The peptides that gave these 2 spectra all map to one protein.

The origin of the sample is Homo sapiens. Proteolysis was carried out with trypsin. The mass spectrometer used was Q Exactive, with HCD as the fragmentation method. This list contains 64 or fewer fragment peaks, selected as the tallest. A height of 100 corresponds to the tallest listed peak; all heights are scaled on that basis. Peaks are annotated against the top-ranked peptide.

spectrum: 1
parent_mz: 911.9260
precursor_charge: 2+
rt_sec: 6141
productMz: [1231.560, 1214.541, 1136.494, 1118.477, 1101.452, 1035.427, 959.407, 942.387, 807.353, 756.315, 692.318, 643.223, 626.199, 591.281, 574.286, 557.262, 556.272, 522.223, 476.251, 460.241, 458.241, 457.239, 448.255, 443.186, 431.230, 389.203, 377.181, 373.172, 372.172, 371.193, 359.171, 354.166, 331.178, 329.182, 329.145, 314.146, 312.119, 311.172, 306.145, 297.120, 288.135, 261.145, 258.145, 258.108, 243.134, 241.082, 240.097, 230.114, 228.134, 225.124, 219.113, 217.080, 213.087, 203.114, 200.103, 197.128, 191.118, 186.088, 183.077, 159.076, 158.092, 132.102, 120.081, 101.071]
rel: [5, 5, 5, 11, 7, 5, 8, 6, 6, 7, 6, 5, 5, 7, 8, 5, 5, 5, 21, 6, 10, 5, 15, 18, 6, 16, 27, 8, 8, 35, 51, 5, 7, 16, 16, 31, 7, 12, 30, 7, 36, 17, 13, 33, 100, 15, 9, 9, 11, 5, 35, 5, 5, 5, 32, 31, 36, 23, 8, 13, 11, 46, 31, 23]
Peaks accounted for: {"y(1)": 132.102, "y(2)": 261.145, "y(3)": 389.203, "y(4)": 460.241, "y(5)": 574.286, "b(2)": 219.113, "b(3)": 306.145, "b(4)": 377.181, "b(5)": 476.251, "b(6)": 591.281, "b(8)": 807.353, "b(12)": 1136.494, "y(2)-18": 243.134, "y(3)-18": 371.193, "y(3)-17": 372.172, "y(5)-18": 556.272, "y(5)-17": 557.262, "b(3)-18": 288.135, "b(4)-18": 359.171, "b(5)-18": 458.241, "b(12)-18": 1118.477, "b(13)-18": 1231.560, "a(2)": 191.118, "a(5)": 448.255, "internal NA-28": 158.092, "internal SA": 159.076, "internal NA": 186.088, "internal AQ": 200.103, "internal DT": 217.080, "internal IN": 228.134, "internal QE-28": 230.114, "internal QE-18": 240.097, "internal QE": 258.108, "internal SAV": 258.145, "internal TIN-18": 311.172, "internal NAQ": 314.146, "internal AQE": 329.145, "internal TIN": 329.182, "internal SAVD": 373.172, "internal NAQE": 443.186, "imm. Q": 101.071, "imm. F": 120.081}
Likeliest peptide: AFSAVDTDGNGTINAQEL [99%]

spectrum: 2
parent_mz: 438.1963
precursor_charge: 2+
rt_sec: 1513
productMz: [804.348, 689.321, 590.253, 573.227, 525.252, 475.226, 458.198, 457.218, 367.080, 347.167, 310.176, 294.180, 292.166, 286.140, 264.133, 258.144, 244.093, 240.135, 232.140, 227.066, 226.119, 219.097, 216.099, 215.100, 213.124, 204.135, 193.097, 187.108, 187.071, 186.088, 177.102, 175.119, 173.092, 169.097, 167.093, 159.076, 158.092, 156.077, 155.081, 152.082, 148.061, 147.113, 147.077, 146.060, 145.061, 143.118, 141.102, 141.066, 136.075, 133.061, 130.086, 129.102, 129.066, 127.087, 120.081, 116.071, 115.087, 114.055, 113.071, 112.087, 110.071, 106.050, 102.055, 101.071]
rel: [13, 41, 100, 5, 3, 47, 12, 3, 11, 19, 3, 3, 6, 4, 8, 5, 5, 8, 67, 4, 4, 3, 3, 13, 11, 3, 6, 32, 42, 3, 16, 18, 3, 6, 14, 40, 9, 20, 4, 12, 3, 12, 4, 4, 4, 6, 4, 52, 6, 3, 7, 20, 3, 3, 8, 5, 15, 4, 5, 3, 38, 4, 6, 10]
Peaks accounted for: {"y(1)": 175.119, "y(2)": 232.140, "y(3)": 347.167, "y(4)": 475.226, "y(5)": 590.253, "y(6)": 689.321, "y(7)": 804.348, "b(2)": 187.071, "b(3)": 286.140, "y(1)-17": 158.092, "y(4)-18": 457.218, "y(4)-17": 458.198, "y(5)-17": 573.227, "a(2)": 159.076, "a(3)": 258.144, "internal DQ-28": 216.099, "internal DQ": 244.093, "imm. Q": 101.071, "imm. R-17": 112.087}
Likeliest peptide: ADVDQDGR [99%]

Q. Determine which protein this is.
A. Calmodulin-like protein 5 (CALML5, Q9NZT1).

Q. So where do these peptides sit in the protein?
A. AFSAVDTDGNGTINAQEL (16-33), ADVDQDGR (126-133).

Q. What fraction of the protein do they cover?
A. Of 146 residues, they cover 26 (18%).